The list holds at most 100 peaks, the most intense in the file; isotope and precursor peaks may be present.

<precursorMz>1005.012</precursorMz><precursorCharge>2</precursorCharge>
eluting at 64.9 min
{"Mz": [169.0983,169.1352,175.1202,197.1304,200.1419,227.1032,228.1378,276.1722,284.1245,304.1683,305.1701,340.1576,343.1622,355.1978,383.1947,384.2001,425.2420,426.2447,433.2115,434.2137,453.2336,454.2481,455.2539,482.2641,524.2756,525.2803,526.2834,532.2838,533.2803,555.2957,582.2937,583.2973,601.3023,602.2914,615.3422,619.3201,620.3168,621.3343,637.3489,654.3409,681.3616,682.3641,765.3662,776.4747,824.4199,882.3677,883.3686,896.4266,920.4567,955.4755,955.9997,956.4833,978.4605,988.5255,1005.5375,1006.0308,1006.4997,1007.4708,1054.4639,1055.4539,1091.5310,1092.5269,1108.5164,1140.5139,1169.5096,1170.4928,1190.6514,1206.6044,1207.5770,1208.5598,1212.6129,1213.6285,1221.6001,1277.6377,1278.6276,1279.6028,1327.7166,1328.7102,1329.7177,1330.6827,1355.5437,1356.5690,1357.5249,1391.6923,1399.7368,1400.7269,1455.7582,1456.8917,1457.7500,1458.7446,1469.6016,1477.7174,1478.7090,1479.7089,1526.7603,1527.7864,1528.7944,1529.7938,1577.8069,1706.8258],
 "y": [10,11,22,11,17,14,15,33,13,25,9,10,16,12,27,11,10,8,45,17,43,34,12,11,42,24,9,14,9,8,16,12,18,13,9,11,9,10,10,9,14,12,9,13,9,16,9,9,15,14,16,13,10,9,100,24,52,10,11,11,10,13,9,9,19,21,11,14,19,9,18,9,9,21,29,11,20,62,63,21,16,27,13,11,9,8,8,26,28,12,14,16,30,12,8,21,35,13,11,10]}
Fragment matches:
mz,ion
175.1202,y1
276.1722,a2
304.1683,b2
305.1701,b2 M+1
433.2115,b3
434.2137,b3 M+1
532.2838,b4
601.3023,b5-H2O
619.3201,b5
621.3343,y5
978.4605,y8
1091.5310,y9
1092.5269,y9 M+1
1206.6044,y10
1277.6377,y11
1477.7174,y13
Assignment: [+57.0215]-VFEVSLADLQNDEVAFR
Confidence: moderate
Measured neutral mass: 2008.009 Da

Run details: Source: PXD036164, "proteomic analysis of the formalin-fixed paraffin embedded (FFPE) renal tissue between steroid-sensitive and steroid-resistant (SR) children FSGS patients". Sample: Homo sapiens. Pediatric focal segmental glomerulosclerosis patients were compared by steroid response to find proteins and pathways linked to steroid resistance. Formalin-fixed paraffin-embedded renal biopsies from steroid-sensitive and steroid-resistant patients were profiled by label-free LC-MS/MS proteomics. Recorded for this sample: material: kidney biopsy, formalin-fixed paraffin-embedded; clinical group: focal segmental glomerulosclerosis (children). Proteolytic enzyme: trypsin. Data were collected with HCD fragmentation on Q Exactive HF.